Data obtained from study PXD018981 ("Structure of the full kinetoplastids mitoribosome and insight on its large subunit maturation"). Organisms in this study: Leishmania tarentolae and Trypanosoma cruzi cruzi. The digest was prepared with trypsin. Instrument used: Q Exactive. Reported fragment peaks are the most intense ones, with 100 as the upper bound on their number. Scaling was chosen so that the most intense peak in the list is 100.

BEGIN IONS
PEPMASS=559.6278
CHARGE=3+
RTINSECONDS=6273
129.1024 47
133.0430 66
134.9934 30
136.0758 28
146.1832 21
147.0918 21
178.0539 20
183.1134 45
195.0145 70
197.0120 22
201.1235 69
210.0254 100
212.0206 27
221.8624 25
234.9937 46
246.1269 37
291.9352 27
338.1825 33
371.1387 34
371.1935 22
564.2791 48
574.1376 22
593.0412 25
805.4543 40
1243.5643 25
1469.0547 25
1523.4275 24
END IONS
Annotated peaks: 338.1825 y(2) +YR; 564.2791 y(4) +PE; 805.4543 y(6) +LK; 371.1387 b(3)-H2O; 201.1235 a(2); 371.1935 internal-GDVV; 133.0430 imm(C(cam)); 136.0758 imm(Y)
ID: EVC[Carbamidomethyl]LGDVVLKPEYR (0.60)